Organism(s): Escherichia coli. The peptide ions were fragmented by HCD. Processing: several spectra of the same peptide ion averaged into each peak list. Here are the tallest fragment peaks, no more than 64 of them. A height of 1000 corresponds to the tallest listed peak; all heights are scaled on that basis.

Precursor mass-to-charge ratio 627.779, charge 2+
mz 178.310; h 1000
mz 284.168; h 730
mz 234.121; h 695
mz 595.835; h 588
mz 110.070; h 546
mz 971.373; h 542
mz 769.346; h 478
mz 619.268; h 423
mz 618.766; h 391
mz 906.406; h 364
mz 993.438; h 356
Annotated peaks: 284.168 is y2 | 234.121 is a2 | 110.070 is imm H | 971.373 is b9 | 769.346 is y7 | 619.268 is p-NH3++ | 618.766 is p-H2O++ | 906.406 is y8 | 993.438 is y9
Possible sequences:
* NFSHGSPEDHK (0.90)
Mods: none
Chemical formula: C53H75N17O19
Calculated mass: 1253.5425 Da
Share of listed intensity explained: 74%
Bonds covered: 4 of 10
Protein match: Pyruvate kinase II (pykA, P21599)
Residues: 38-48
Residues the ladder does not order: N1-F2, G5-D9, H10-K11